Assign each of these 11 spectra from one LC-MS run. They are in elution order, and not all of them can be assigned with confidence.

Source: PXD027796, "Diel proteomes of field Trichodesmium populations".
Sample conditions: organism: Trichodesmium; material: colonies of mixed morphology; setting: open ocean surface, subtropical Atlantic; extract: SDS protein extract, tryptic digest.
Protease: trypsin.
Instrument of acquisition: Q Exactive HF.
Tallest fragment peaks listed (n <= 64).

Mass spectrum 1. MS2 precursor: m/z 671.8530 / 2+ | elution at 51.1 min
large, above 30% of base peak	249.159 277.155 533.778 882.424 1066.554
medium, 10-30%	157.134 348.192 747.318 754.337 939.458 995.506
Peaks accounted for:
754.337 y6
882.424 y7 +K
995.506 y8 +I
1066.554 y9 +A
533.778 y9 2+
277.155 b2 +YI
348.192 b3 +A
249.159 a2
Best candidate: YIAIKEEQAQK plus a sodium ion in place of a proton (+21.982 Da), site not determined (prob. 0.40)

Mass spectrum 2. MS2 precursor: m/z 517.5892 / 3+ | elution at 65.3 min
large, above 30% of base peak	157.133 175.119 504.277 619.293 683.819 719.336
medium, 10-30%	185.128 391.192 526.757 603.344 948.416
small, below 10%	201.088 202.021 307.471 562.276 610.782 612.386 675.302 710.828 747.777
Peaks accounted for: nothing assigned
Best candidate: no reliable match

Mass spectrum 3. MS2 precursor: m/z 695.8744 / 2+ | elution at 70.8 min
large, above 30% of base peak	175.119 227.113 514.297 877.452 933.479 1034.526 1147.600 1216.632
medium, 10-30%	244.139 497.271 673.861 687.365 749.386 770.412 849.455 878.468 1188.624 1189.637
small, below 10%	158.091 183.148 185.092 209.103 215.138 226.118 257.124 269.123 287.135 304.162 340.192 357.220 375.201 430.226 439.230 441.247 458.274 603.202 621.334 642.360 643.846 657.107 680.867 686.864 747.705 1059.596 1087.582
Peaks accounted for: nothing assigned
Best candidate: no confident match

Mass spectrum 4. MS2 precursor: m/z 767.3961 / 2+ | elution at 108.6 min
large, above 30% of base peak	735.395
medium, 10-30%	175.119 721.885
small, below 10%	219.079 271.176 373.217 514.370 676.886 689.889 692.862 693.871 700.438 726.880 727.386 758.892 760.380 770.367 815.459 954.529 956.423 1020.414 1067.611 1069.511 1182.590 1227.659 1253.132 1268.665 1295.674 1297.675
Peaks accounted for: nothing assigned
Best candidate: not identified

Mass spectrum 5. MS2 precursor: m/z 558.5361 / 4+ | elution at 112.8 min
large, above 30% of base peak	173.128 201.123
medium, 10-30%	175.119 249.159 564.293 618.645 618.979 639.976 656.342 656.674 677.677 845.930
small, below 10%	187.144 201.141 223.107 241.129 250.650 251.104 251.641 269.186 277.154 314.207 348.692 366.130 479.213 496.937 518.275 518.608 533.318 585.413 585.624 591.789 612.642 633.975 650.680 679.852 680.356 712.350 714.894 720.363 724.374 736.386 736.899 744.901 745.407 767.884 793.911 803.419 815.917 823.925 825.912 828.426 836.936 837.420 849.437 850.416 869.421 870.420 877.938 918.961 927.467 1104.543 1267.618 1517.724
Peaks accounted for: nothing assigned
Best candidate: no peptide assigned

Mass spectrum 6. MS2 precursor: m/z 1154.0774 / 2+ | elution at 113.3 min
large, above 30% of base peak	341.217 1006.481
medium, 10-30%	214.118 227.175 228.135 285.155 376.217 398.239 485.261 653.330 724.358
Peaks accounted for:
376.217 y4
653.330 y6 +NY
724.358 y7 +A
1006.481 y10 +PGQ
227.175 b2 +II
341.217 b3 +N
228.135 int(IN)
Best candidate: IINIASVTGQMGN(deam)PGQANYSAAK at M+1 (prob. 0.75); IINIASVTGQ(deam)MGNPGQANYSAAK at M+1 (prob. 0.10)

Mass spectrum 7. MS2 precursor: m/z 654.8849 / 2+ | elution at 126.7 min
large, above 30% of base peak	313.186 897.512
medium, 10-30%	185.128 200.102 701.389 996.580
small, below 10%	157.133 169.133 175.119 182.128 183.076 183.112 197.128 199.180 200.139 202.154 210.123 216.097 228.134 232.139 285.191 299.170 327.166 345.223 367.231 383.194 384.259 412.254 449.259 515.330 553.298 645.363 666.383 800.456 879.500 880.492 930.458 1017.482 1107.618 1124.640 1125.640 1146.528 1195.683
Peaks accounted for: nothing assigned
Best candidate: no reliable match

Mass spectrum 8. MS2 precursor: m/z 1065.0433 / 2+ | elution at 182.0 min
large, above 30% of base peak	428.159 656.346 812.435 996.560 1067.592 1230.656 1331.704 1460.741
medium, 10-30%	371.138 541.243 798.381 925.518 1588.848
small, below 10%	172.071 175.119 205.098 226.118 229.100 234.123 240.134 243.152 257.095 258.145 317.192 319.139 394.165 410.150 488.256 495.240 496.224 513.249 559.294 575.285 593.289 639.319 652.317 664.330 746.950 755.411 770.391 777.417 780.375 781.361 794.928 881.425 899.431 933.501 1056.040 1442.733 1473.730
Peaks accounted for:
175.119 y1 +R
317.192 y3 +AA
488.256 y5 +GN
559.294 y6 +A
656.346 y7 +P
755.411 y8 +V
812.435 y9 +G
925.518 y10 +L
996.560 y11 +A
1067.592 y12 +A
1230.656 y13 +Y
1331.704 y14 +T
1460.741 y15 +E
1588.848 y16 +K
794.928 y16 2+
257.095 b2 +C(pyrocam)L
371.138 b3 +N
428.159 b4 +G
541.243 b5 +L
798.381 b7 +KE
899.431 b8 +T
1473.730 b14
639.319 y7-NH3
1442.733 y15-H2O
410.150 b4-H2O
652.317 b6-NH3
780.375 b7-H2O
781.361 b7-NH3
881.425 b8-H2O
229.100 a2
513.249 a5
1056.040 parent-H2O 2+
172.071 int(NG)
226.118 int(PAG)
240.134 int(KE-H2O)
258.145 int(KE)
Best candidate: C(pyrocam)LNGLKETYAALGVPAGNAAR (prob. 0.75)

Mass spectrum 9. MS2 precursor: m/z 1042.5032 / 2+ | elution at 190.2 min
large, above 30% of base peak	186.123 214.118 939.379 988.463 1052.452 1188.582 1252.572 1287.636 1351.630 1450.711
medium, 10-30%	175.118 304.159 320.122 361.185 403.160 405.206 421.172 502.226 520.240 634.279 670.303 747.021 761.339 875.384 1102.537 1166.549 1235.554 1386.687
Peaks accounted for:
175.118 y1 +R
304.159 y2 +E
405.206 y3 +T
1052.452 y9
1252.572 y11 +SI
1351.630 y12 +V
1450.711 y13 +V
214.118 b2 +NV
361.185 b3 +F
634.279 b6 +GDT
1235.554 y11-NH3
186.123 a2
320.122 int(FGD)
421.172 int(FGDT)
Best candidate: NVFGDTVVSIVSGMSE(cam)TER (prob. 0.40); NVFGDTVVSIVSGM(cam)SETER (prob. 0.30)
Localization is not certain.

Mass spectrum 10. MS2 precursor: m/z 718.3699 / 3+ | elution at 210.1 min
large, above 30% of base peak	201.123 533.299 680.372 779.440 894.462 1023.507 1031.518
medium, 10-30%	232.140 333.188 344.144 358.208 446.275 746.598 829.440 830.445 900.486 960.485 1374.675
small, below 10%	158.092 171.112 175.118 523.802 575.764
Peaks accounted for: nothing assigned
Best candidate: not identified

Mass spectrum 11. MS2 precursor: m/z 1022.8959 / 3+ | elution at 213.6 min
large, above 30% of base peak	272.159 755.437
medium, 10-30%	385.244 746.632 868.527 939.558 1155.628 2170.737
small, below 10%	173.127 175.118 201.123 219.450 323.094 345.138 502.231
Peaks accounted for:
175.118 y1 +R
755.437 y6
868.527 y7 +L
939.558 y8 +A
1155.628 y10 +SE
201.123 b2 +SL
272.159 b3 +A
385.244 b4 +L
173.127 a2
Best candidate: SLALLPIQEAFLGVTQ(deam)DLSEALPLQLER at M+1 (prob. 0.45); SLALLPIQ(deam)EAFLGVTQDLSEALPLQLER at M+1 (prob. 0.40)